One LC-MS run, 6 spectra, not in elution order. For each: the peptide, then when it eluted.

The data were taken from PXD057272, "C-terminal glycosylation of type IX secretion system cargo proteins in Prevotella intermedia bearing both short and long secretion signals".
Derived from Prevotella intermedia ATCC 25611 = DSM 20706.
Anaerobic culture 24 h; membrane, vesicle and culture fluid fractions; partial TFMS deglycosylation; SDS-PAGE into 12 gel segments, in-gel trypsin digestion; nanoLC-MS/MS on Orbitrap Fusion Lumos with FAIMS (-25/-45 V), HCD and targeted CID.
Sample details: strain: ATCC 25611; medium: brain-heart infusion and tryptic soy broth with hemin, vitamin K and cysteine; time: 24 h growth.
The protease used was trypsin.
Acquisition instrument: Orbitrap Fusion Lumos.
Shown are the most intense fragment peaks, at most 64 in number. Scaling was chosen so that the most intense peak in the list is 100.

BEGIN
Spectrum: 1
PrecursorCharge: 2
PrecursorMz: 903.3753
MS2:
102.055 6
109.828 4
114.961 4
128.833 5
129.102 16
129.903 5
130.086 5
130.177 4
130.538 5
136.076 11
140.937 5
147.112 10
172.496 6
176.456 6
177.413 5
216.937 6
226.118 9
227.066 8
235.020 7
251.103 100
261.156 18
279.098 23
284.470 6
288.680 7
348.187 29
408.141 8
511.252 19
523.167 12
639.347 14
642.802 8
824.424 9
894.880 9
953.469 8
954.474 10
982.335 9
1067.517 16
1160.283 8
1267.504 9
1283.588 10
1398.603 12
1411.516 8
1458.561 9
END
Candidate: DYEDSENEANKYSNK
Certainty: 99%
Close rivals: -
Identified fragments:
* 102.055 = E immonium
* 129.102 = y1-H2O
* 130.086 = y1-NH3
* 136.076 = Y immonium
* 147.112 = y1
* 251.103 = a2
* 261.156 = y2
* 279.098 = b2
* 348.187 = y3
* 408.141 = b3
* 511.252 = y4
* 523.167 = b4
* 639.347 = y5
* 824.424 = y7
* 953.469 = y8
* 954.474 = y8 isotope
* 982.335 = b8
* 1067.517 = y9
* 1283.588 = y11
* 1398.603 = y12
* 1458.561 = b12
RT (min): 22.0

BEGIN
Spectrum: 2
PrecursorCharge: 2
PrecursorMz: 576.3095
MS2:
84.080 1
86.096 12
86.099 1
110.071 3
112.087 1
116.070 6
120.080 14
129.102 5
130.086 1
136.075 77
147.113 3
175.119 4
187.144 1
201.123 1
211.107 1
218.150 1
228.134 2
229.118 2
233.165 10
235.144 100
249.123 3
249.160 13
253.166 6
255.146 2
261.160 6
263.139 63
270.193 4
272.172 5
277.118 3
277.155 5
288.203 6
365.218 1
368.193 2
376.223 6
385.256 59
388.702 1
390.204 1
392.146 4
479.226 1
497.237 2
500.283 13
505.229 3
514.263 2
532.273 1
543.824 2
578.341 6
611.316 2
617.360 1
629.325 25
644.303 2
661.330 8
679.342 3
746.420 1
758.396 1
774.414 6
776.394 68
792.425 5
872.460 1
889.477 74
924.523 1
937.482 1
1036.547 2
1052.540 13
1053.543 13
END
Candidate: VYLFEDLRP
Certainty: 99%
Close rivals: -
Identified fragments:
* 86.096 = L/I immonium
* 112.087 = R-NH3 immonium
* 116.070 = y1
* 120.080 = F immonium
* 136.075 = Y immonium
* 201.123 = DL-CO internal
* 229.118 = DL internal
* 233.165 = LF-CO internal
* 235.144 = a2
* 249.123 = FE-CO internal
* 249.160 = YL-CO internal
* 255.146 = y2-NH3
* 261.160 = LF internal
* 263.139 = b2
* 270.193 = LR internal
* 272.172 = y2
* 277.118 = FE internal
* 277.155 = YL internal
* 376.223 = b3
* 385.256 = y3
* 388.702 = y6 2+
* 390.204 = LFE internal
* 392.146 = FED internal
* 500.283 = y4
* 505.229 = LFED internal
* 514.263 = EDLR internal
* 611.316 = y5-H2O
* 629.325 = y5
* 776.394 = y6
* 872.460 = y7-NH3
* 889.477 = y7
* 1036.547 = b8
* 1052.540 = y8
* 1053.543 = y8 isotope
RT (min): 46.2

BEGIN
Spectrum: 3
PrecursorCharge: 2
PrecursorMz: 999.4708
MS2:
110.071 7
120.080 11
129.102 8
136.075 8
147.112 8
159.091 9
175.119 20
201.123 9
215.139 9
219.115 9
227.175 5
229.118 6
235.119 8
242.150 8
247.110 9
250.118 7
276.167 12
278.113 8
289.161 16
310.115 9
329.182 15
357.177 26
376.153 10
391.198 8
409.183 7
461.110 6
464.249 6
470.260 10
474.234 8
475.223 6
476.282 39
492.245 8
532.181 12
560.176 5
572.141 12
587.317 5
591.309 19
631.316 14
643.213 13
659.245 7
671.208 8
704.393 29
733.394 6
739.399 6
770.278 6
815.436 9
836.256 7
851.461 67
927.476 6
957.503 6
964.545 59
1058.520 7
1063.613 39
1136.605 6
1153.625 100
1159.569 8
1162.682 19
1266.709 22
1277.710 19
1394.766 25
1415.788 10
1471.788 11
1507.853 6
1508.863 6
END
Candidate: M(+15.99)VEC(+47.98)GHDVVIFLDSITR
Certainty: 90%
Close rivals: -
Identified fragments:
* 110.071 = H immonium
* 120.080 = F immonium
* 175.119 = y1
* 201.123 = SI internal
* 215.139 = IT internal
* 219.115 = a2
* 229.118 = VE internal
* 247.110 = b2
* 276.167 = y2
* 310.115 = GHD internal
* 376.153 = b3
* 409.183 = GHDV internal
* 461.110 = C(+47.98)GHD internal
* 476.282 = y4
* 591.309 = y5
* 704.393 = y6
* 836.256 = b7
* 851.461 = y7
* 964.545 = y8
* 1063.613 = y9
* 1162.682 = y10
* 1277.710 = y11
* 1471.788 = y13
RT (min): 54.1

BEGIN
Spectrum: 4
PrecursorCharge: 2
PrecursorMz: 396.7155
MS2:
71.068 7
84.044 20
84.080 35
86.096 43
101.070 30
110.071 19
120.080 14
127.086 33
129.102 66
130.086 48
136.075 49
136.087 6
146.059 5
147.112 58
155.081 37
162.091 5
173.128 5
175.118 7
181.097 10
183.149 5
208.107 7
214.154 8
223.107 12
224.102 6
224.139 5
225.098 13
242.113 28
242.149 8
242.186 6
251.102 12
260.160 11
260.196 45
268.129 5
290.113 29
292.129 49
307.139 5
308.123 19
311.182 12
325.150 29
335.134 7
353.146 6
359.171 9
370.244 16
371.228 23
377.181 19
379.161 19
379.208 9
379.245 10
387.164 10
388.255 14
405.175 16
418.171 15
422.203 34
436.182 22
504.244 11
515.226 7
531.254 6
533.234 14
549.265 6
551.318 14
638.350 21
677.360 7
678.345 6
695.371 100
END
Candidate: PGSYQLK
Certainty: 99%
Close rivals: -
Identified fragments:
* 84.044 = Q-NH3 immonium
* 84.080 = K-NH3 immonium
* 86.096 = L/I immonium
* 101.070 = Q immonium
* 127.086 = a2
* 129.102 = y1-H2O
* 130.086 = y1-NH3
* 136.075 = Y immonium
* 147.112 = y1
* 155.081 = b2
* 214.154 = QL-CO internal
* 223.107 = SY-CO internal
* 224.102 = b3-H2O
* 242.113 = b3
* 242.149 = QL internal
* 242.186 = y2-H2O
* 251.102 = SY internal
* 260.196 = y2
* 290.113 = GSY-H2O internal
* 292.129 = YQ internal
* 308.123 = GSY internal
* 370.244 = y3-H2O
* 371.228 = y3-NH3
* 377.181 = a4
* 379.161 = SYQ internal
* 387.164 = b4-H2O
* 388.255 = y3
* 405.175 = b4
* 436.182 = GSYQ internal
* 515.226 = b5-H2O
* 533.234 = b5
* 551.318 = y4
* 638.350 = y5
* 677.360 = y6-H2O
* 678.345 = y6-NH3
* 695.371 = y6
RT (min): 30.1

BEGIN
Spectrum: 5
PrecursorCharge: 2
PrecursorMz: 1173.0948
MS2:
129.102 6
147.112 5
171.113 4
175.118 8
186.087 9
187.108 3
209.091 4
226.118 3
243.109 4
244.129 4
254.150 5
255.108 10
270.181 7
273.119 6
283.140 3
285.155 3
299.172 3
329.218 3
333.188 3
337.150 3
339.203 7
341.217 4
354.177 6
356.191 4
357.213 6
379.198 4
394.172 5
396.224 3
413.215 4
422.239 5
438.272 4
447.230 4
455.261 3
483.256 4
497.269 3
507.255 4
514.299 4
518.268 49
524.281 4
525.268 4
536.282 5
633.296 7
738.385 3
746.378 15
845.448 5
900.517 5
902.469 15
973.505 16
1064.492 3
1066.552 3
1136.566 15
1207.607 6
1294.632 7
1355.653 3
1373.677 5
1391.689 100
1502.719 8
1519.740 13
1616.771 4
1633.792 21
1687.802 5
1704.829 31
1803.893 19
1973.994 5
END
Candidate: GQSVGIVANQPSAYAGVLDANASR
Certainty: 99%
Close rivals: -
Identified fragments:
* 171.113 = GI internal
* 175.118 = y1
* 186.087 = b2
* 187.108 = SV internal
* 226.118 = QP internal
* 243.109 = NQ internal
* 244.129 = SVG internal
* 255.108 = b3-H2O
* 270.181 = VGI internal
* 273.119 = b3
* 285.155 = VAN internal
* 333.188 = y3
* 341.217 = GIVA internal
* 354.177 = b4-H2O
* 357.213 = SVGI internal
* 413.215 = VANQ internal
* 447.230 = y4
* 518.268 = y5
* 524.281 = b6-H2O
* 525.268 = b6-NH3
* 633.296 = y6
* 746.378 = y7
* 845.448 = y8
* 902.469 = y9
* 973.505 = y10
* 1136.566 = y11
* 1207.607 = y12
* 1294.632 = y13
* 1355.653 = b14-NH3
* 1373.677 = y14-H2O
* 1391.689 = y14
* 1502.719 = y15-NH3
* 1519.740 = y15
* 1616.771 = y16-NH3
* 1633.792 = y16
* 1687.802 = y17-NH3
* 1704.829 = y17
* 1803.893 = y18
* 1973.994 = y20
RT (min): 42.6

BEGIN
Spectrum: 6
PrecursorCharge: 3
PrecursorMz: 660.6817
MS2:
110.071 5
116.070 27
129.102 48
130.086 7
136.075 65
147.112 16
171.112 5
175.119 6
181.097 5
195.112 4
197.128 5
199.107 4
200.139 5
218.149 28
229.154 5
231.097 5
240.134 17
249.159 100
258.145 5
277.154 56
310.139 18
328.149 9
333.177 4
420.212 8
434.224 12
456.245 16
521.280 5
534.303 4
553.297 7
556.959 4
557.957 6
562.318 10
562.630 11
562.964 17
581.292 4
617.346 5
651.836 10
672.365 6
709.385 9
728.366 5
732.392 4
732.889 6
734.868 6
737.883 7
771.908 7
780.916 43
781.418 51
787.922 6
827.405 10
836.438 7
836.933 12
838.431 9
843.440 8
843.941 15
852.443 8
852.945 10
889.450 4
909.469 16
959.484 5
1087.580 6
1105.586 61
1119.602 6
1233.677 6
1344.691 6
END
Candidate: YLE(+14.02)PTEKPVAEFKTDAK
Certainty: 90%
Close rivals: -
Identified fragments:
* 129.102 = y1-H2O
* 130.086 = y1-NH3
* 136.075 = Y immonium
* 147.112 = y1
* 171.112 = VA internal
* 181.097 = PT-H2O internal
* 197.128 = PV internal
* 199.107 = PT internal
* 200.139 = y2-H2O
* 218.149 = y2
* 231.097 = TE internal
* 240.134 = EK-H2O internal
* 249.159 = a2
* 258.145 = EK internal
* 277.154 = b2
* 310.139 = PTE-H2O internal
* 328.149 = PTE internal
* 333.177 = y3
* 420.212 = b3
* 434.224 = y4
* 456.245 = PTEK internal
* 553.297 = y10 2+
* 562.318 = y5
* 617.346 = y11 2+
* 672.365 = PVAEFK internal
* 709.385 = y6
* 732.392 = y13 2+
* 732.889 = y13 2+ isotope
* 771.908 = y14-H2O 2+
* 780.916 = y14 2+
* 781.418 = y14 2+ isotope
* 838.431 = y7
* 843.440 = y15-H2O 2+
* 843.941 = y15-NH3 2+
* 852.443 = y15 2+
* 852.945 = y15 2+ isotope
* 909.469 = y8
* 1087.580 = y10-H2O
* 1105.586 = y10
* 1233.677 = y11
RT (min): 30.1